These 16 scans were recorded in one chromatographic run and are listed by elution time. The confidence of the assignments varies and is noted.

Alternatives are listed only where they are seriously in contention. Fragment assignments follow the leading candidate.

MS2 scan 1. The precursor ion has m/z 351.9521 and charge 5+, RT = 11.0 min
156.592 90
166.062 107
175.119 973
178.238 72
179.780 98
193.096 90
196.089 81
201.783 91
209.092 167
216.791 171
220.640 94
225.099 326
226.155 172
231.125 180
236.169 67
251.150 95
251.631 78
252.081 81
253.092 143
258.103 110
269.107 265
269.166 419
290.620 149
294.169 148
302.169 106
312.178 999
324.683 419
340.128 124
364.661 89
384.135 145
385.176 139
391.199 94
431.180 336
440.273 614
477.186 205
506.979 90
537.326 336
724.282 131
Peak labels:
156.592 y2++
175.119 y1
179.780 y4+++
220.640 y3++
225.099 internal SH
226.155 internal PK
251.150 internal HL
253.092 internal HD
269.107 b2
269.166 y4++
294.169 y2-H2O
312.178 y2
324.683 y5-H2O++
340.128 internal HDS
384.135 b3
391.199 y6++
440.273 y3
477.186 internal HDSH
537.326 y4
Proposed peptide: MHDSHLS(ph)SDEPKHR
Estimated confidence: 40%
Competing matches: MHDSHLSS(ph)DEPKHR (35%); MHDS(ph)HLSSDEPKHR (20%)

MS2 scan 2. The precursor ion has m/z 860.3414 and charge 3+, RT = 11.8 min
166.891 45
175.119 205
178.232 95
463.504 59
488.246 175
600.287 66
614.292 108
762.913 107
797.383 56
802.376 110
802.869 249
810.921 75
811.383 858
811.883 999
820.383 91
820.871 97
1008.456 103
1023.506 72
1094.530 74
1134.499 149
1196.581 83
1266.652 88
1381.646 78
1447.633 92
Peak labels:
175.119 y1
1008.456 y20++
1023.506 y11
1094.530 y12
1266.652 y14
1381.646 y15
Proposed peptide: HS(ph)DSGSDS(ph)KHDATASSSTTAAATAR
Estimated confidence: 15%
Competing matches: HS(ph)DSGS(ph)DSKHDATASSSTTAAATAR (15%); HS(ph)DS(ph)GSDSKHDATASSSTTAAATAR (10%); HSDSGS(ph)DS(ph)KHDATASSSTTAAATAR (10%)

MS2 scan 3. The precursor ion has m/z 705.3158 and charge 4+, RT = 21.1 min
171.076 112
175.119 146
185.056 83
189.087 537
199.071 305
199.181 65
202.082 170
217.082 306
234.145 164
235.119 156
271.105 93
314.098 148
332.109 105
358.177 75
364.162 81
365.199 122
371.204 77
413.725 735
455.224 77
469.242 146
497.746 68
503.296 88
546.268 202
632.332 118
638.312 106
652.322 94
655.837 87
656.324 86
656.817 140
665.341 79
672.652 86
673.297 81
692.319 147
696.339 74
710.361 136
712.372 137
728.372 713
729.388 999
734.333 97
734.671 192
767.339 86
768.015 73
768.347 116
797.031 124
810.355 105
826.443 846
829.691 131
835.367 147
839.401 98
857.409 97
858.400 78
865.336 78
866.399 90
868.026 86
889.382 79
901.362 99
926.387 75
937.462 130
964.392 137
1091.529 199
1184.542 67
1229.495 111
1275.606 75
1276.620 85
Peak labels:
175.119 y1
185.056 b2-NH3
189.087 internal SE-CO
199.071 internal SE-H2O
202.082 b2
217.082 internal SE
271.105 b3-H3PO4
314.098 internal SED-H2O
332.109 internal SED
365.199 y6++
413.725 y7++
455.224 internal PTQQ
469.242 y8-NH3++
503.296 y4
632.332 y5
712.372 y6-NH3
729.388 y6
767.339 b7-H3PO4
826.443 y7
865.336 b7
866.399 b8-H3PO4
937.462 y8-NH3
964.392 b8
1184.542 y10
Proposed peptide: SNS(ph)PENRVPTQQSEDDQPPEEAKR
Estimated confidence: 90%

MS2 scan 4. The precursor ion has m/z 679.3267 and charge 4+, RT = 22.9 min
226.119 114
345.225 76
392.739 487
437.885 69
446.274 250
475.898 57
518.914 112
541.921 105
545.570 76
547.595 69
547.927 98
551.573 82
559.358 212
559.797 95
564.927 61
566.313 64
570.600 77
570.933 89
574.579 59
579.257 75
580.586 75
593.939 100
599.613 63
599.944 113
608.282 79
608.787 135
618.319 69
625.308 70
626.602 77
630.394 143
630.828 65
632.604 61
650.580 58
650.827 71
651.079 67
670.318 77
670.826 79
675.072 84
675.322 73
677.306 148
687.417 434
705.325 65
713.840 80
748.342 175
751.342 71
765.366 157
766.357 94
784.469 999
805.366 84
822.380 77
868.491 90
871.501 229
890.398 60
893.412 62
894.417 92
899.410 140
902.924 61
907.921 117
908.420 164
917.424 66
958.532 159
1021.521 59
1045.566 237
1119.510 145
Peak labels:
226.119 b2
345.225 y3
392.739 y8++
446.274 y4
559.358 y5
608.282 b5-NH3
625.308 b5
630.394 y6
630.828 y13++
675.072 precursor-NH3++++
675.322 precursor-NH3++++ iso1
687.417 y7
765.366 b7-H3PO4
784.469 y8
871.501 y9
958.532 y10
1045.566 y11
Proposed peptide: QPQRDAS(ph)PGRGSHSQSSSPGALTLGR
Estimated confidence: 45%
Competing matches: QPQRDASPGRGSHS(ph)QSSSPGALTLGR (25%); QPQRDASPGRGS(ph)HSQSSSPGALTLGR (25%)

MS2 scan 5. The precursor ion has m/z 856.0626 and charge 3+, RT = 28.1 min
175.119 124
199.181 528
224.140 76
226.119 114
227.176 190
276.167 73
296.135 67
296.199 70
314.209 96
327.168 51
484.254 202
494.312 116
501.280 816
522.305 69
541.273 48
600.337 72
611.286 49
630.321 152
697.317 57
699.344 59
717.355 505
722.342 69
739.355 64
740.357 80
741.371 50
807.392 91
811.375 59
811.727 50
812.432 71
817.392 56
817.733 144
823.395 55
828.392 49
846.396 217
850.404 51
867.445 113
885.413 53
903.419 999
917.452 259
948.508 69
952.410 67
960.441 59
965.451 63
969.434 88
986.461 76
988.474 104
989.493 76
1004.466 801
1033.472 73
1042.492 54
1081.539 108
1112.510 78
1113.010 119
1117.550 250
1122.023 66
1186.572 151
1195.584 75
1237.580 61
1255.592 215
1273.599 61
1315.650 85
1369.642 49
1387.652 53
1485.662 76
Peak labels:
175.119 y1
199.181 a2
226.119 internal PQ
227.176 b2
276.167 y2
296.135 internal SAH
296.199 b3-H2O
314.209 b3
327.168 internal PQT
484.254 y4-NH3
494.312 a5
501.280 y4
522.305 b5
541.273 b10++
630.321 y5
699.344 y6-H2O
717.355 y6
739.355 b7
823.395 precursor-H3PO4+++
828.392 y7-H2O
846.396 y7
867.445 b8
885.413 y8-H2O
903.419 y8
948.508 b9-H2O
986.461 y9-H2O
1004.466 y9
1081.539 b10
1117.550 y10
1186.572 y11-H3PO4
1195.584 b11
1273.599 y12-H3PO4
1387.652 y13-H3PO4
Proposed peptide: IISAHGC(cam)KVDNSS(ph)LTGESEPQTR
Estimated confidence: 85%
Competing matches: IISAHGC(cam)KVDNS(ph)SLTGESEPQTR (15%)

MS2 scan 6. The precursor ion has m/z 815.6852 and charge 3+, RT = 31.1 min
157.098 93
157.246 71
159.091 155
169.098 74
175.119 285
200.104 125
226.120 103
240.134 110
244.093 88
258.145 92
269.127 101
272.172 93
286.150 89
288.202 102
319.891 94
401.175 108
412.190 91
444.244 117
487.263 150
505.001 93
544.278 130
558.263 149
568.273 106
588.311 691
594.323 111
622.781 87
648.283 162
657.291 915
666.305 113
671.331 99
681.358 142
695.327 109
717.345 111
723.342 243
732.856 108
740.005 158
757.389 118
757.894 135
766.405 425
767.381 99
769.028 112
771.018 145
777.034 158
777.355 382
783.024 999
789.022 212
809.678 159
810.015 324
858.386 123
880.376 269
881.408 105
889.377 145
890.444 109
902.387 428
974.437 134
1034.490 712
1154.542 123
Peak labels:
175.119 y1
240.134 internal SGL-H2O
258.145 internal SGL
269.127 b2-NH3
286.150 b2
401.175 b3
487.263 y4
558.263 b10++
588.311 y5
622.781 b11++
657.291 b12-H3PO4++
723.342 y13-H3PO4++
783.024 precursor-H3PO4+++
809.678 precursor-H2O+++
810.015 precursor-NH3+++
880.376 b16-H3PO4++
902.387 b8
1034.490 y9
Proposed peptide: ERDSGLEDGRES(ph)PSFDTPSQR
Estimated confidence: 90%

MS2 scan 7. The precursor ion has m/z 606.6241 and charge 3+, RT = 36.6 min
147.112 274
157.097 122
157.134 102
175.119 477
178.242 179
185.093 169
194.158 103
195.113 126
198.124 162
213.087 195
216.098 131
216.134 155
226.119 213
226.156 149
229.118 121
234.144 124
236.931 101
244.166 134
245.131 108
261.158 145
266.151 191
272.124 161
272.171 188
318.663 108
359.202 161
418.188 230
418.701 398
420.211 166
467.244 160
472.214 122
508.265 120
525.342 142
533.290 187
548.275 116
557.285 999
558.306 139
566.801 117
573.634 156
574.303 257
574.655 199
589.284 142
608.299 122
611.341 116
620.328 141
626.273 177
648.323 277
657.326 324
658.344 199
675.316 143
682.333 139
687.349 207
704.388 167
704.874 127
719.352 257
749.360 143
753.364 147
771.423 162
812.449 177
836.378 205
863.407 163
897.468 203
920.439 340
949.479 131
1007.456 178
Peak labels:
147.112 y1
198.124 b2-H3PO4
216.098 internal GSA
216.134 y2-H2O
234.144 y2
420.211 y4
525.342 b5-H3PO4
533.290 y5
648.323 y6
719.352 y7
753.364 y16-NH3++
836.378 b17++
863.407 y9
920.439 y10
1007.456 y11
Proposed peptide: S(ph)KTLLSTSGGSADIDASK
Estimated confidence: 75%
Competing matches: SKT(ph)LLSTSGGSADIDASK (15%); SKTLLS(ph)TSGGSADIDASK (5%)

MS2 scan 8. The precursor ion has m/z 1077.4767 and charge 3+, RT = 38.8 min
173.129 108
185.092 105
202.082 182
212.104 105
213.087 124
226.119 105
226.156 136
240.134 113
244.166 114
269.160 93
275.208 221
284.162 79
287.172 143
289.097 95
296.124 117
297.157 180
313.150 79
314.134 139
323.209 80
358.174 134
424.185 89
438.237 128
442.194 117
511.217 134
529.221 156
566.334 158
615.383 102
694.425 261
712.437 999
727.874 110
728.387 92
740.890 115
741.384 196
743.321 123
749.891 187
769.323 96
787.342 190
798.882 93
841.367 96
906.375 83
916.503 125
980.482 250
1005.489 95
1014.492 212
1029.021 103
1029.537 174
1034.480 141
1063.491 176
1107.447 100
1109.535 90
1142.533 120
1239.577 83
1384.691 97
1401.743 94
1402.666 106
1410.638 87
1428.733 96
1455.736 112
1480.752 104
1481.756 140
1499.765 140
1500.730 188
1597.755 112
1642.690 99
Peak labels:
202.082 b3
275.208 y2
296.124 internal TDP-H2O
297.157 b4-H2O
313.150 internal QSP
314.134 internal TDP
323.209 internal PPK
358.174 internal PPY
438.237 internal PPKD
442.194 internal PDTQ
566.334 internal PPKDK
615.383 y5
694.425 y6-H2O
712.437 y6
743.321 b8-H2O
749.891 y14-H3PO4++
798.882 y14++
980.482 y8
1239.577 y11
Proposed peptide: GGSLGC(cam)QTETDPDTQSPPYMGATS(ph)PPKDKK
Estimated confidence: 85%
Competing matches: GGSLGC(cam)QTETDPDTQSPPYMGAT(ph)SPPKDKK (5%)

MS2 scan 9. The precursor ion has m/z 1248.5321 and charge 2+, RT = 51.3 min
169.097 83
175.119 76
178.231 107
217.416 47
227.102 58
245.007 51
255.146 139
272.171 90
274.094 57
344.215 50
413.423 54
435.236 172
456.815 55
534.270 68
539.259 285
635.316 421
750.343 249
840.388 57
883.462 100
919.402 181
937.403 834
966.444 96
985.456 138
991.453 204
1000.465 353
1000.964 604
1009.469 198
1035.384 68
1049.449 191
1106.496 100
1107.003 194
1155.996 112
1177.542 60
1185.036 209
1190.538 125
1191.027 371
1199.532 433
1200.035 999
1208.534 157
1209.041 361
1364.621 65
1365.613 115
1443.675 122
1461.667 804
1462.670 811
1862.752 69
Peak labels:
175.119 y1
227.102 internal EP
255.146 y2-NH3
272.171 y2
435.236 y3
635.316 y5
750.343 y6
937.403 b9-H3PO4
1000.465 y18-H3PO4++
1000.964 y18-H3PO4++ iso1
1035.384 b9
1049.449 y18++
1106.496 y20-H3PO4++
1107.003 y20-H3PO4++ iso1
1199.532 precursor-H3PO4++
1200.035 precursor-H3PO4++ iso1
1364.621 y12
1443.675 y13-H2O
1461.667 y13
1462.670 b14-H3PO4
Proposed peptide: GEPDPERSS(ph)PPMLSADDAEYPR
Estimated confidence: 85%

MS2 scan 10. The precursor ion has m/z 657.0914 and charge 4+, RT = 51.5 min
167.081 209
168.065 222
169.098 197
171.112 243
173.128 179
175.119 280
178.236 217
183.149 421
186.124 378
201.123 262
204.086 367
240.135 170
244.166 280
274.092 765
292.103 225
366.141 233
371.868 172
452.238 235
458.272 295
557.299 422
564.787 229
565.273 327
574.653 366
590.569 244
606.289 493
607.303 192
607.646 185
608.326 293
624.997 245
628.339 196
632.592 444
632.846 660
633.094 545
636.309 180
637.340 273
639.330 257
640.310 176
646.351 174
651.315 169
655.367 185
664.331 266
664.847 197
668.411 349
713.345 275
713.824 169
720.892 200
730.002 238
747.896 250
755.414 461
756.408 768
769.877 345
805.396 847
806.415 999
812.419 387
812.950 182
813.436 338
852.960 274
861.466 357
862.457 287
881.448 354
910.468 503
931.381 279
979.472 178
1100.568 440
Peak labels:
171.112 b2
175.119 y1
452.238 b9++
557.299 y10-H3PO4++
565.273 b6
606.289 y10++
607.303 y16+++
628.339 b18+++
632.592 precursor-H3PO4++++
632.846 precursor-H3PO4++++ iso1
633.094 precursor-H3PO4++++ iso2
713.345 y12++
720.892 y13-H3PO4++
756.408 y14-H3PO4++
769.877 y13++
805.396 y14++
806.415 b8
812.950 y15-H3PO4++
861.466 y16-H3PO4++
910.468 y16++
Proposed peptide: VAAGHELQPLAIVDQRPSSRASS(ph)R
Estimated confidence: 30%
Competing matches: VAAGHELQPLAIVDQRPSS(ph)RASSR (25%); VAAGHELQPLAIVDQRPS(ph)SRASSR (25%); VAAGHELQPLAIVDQRPSSRAS(ph)SR (10%)

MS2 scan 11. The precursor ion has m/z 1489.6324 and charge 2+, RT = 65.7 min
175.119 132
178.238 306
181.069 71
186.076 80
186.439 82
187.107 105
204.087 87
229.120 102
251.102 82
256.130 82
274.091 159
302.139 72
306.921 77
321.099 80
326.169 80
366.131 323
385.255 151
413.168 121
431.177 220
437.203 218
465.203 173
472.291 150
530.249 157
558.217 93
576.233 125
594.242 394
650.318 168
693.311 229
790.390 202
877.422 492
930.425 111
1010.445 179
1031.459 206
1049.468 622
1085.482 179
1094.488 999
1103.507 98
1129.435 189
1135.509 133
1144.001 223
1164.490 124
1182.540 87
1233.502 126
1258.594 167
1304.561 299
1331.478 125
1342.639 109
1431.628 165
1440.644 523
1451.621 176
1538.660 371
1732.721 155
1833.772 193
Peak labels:
175.119 y1
187.107 internal SV
229.120 internal VE
251.102 b2
256.130 internal PAS
366.131 b3
385.255 y3
431.177 internal SDVE
437.203 a4
465.203 b4
472.291 y4
576.233 b5-H2O
594.242 b5
693.311 b6
790.390 y7
877.422 y8
930.425 b9-H2O
1010.445 y20-H3PO4++
1031.459 y10-H2O
1049.468 y10
1094.488 y22-H3PO4++
1164.490 y11
1233.502 y12-H3PO4
1304.561 y13-H3PO4
1331.478 y12
1342.639 b13
1440.644 precursor-H3PO4++
1451.621 y14-H3PO4
1538.660 y15-H3PO4
1732.721 y17-H3PO4
1833.772 y18-H3PO4
Proposed peptide: YSDVEVPASVTGHSFAS(ph)DGDSGTC(cam)SPLR
Estimated confidence: 98%

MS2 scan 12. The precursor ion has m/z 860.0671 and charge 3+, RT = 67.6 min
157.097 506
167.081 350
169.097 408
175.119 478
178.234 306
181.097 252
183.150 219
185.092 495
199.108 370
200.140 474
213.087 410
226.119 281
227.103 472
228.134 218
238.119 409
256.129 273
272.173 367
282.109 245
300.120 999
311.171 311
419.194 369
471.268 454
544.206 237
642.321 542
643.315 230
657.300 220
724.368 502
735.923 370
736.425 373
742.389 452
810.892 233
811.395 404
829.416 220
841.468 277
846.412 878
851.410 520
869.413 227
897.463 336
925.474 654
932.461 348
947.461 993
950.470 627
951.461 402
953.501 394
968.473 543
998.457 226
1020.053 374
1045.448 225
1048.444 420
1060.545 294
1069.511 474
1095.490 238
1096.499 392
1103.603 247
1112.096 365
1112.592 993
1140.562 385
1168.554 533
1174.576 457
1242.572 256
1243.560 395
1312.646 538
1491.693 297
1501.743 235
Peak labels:
175.119 y1
272.173 y2
657.300 y10++
742.389 y6-H3PO4
851.410 b9-H2O
869.413 b9
998.457 b10
1069.511 b11
1140.562 a12
1168.554 b12
1312.646 y11-H3PO4
1491.693 y12-H2O
Proposed peptide: DRASPAAAEEAVPEWASC(cam)LKS(ph)PR
Estimated confidence: 80%
Competing matches: DRASPAAAEEAVPEWAS(ph)C(cam)LKSPR (10%)

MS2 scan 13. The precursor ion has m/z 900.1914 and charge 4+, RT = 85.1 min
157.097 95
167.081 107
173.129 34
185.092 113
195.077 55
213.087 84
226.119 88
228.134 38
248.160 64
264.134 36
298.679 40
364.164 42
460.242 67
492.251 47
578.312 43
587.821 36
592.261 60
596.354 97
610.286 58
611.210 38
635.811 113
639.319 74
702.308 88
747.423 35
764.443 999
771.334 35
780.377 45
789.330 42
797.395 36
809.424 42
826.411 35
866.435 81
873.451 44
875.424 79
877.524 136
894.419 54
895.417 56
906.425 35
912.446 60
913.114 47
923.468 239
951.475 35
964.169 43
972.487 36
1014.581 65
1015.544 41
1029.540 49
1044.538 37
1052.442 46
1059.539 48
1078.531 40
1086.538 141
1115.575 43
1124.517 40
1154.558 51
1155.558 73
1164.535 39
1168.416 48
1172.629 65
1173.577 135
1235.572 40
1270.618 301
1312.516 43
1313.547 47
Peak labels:
298.679 y6++
578.312 y12-NH3++
596.354 y6
610.286 b6-H3PO4
747.423 y8-NH3
764.443 y8
877.524 y9
964.169 y27+++
1014.581 y10
1078.531 b19-H3PO4++
Proposed peptide: SS(ph)PQLDPLRKS(ph)PTMEQAVQTASAHLPAPAPVGR
Estimated confidence: 20%
Competing matches: S(ph)SPQLDPLRKS(ph)PTMEQAVQTASAHLPAPAPVGR (15%)

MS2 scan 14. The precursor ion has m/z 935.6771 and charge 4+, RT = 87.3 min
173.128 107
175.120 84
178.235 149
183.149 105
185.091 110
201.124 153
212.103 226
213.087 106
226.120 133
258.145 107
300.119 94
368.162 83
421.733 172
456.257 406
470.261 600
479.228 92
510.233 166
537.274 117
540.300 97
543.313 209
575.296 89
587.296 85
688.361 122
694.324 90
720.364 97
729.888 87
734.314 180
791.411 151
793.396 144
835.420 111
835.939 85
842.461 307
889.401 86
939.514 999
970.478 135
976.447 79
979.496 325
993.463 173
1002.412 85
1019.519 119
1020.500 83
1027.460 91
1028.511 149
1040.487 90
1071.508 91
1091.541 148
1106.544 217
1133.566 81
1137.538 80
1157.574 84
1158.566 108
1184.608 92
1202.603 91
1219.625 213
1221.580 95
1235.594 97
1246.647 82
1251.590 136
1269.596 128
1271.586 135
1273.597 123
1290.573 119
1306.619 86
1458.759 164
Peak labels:
212.103 b4++
258.145 y2-H2O
421.733 y8++
470.261 y9++
510.233 b5
543.313 y5
720.364 b7
791.411 b8
842.461 y8
939.514 y9
993.463 b10
1106.544 b11
1219.625 b12
Proposed peptide: GHDLSPLASDILTNTSGSM(ox)DEGDDY(ph)LPPTTPAVEK
Estimated confidence: 35%
Competing matches: GHDLSPLASDILTNTS(ph)GSM(ox)DEGDDYLPPTTPAVEK (20%); GHDLSPLASDILTNTSGS(ph)M(ox)DEGDDYLPPTTPAVEK (15%); GHDLSPLASDILTNT(ph)SGSM(ox)DEGDDYLPPTTPAVEK (15%)

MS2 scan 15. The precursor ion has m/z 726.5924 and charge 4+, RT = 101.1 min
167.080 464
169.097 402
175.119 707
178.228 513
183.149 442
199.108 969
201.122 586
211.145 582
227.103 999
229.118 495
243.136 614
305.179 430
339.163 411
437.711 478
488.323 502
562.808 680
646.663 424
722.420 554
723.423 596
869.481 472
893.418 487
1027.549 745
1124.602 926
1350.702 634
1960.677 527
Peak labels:
175.119 y1
488.323 y4
562.808 y10++
722.420 y6
869.481 y7
1027.549 y9
1124.602 y10
1350.702 y12
Proposed peptide: ASS(ph)PPYGALEEELEPEPSAFSFLSLR
Estimated confidence: 60%
Competing matches: AS(ph)SPPYGALEEELEPEPSAFSFLSLR (20%); ASSPPY(ph)GALEEELEPEPSAFSFLSLR (10%)

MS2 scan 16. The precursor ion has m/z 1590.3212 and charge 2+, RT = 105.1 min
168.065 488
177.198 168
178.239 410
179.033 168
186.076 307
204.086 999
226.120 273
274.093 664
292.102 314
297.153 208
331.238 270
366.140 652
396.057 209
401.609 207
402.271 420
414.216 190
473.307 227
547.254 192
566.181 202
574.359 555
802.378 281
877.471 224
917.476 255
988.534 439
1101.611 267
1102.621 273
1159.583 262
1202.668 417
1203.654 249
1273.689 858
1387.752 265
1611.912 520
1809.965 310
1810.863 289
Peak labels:
226.120 internal PQ
297.153 b3-H2O
331.238 y3
402.271 y4
473.307 y5
574.359 y6
917.476 y9
988.534 y10
1101.611 y11
1102.621 y11 iso1
1159.583 b12
1202.668 y12
1273.689 y13
1611.912 y16
1809.965 y18-H3PO4
Proposed peptide: LSNVSSSGSINLLES(ph)PQLATLAEDVTAALAK
Estimated confidence: 85%

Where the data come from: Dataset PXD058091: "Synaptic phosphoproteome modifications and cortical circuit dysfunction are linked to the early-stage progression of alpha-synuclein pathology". Organism: Mus musculus. Recorded for this sample: strain: C57; material: sensorimotor cortex homogenate; treatment: monomeric alpha-synuclein (control); time: 3 months post-injection; extract: phosphopeptide enrichment (PolyMAC). Proteolysis: trypsin. Spectra were recorded on Orbitrap Fusion Lumos using HCD fragmentation.